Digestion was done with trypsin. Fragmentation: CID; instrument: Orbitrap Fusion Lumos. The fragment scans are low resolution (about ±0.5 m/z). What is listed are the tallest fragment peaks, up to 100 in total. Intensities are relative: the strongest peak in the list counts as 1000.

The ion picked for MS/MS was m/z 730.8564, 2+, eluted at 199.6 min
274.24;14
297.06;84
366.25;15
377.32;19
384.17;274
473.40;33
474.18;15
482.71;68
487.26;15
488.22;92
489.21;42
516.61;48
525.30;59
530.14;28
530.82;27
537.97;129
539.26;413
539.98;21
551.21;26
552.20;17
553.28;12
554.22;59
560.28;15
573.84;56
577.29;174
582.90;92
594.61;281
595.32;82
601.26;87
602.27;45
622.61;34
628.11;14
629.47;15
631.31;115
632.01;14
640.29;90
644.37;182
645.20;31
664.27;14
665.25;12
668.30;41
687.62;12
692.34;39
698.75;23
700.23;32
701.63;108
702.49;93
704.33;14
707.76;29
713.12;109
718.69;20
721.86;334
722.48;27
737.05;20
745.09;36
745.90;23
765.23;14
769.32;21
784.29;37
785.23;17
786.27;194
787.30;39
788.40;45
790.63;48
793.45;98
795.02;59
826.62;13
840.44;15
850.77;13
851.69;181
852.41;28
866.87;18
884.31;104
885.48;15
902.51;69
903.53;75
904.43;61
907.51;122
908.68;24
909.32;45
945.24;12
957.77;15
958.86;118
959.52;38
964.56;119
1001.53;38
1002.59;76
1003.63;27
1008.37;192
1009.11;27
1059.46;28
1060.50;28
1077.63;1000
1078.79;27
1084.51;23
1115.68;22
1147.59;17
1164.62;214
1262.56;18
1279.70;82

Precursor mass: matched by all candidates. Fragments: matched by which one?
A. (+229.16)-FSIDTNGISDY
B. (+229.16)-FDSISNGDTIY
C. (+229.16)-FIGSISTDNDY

Answer A: (+229.16)-FSIDTNGISDY.

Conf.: 99%
What each peak is: {"y2+": 297.06, "y3+": 384.17, "y5+": 554.22, "b3+": 577.29, "y6+": 668.30, "b4+": 692.34, "p-H2O++": 721.86, "y7+": 769.32, "b5+": 793.45, "y8+": 884.31, "y8+ isotope": 885.48, "b6+": 907.51, "b6+ isotope": 908.68, "b7+": 964.56, "b8+": 1077.63, "b8+ isotope": 1078.79, "y10+": 1084.51, "b9+": 1164.62, "b10+": 1279.70}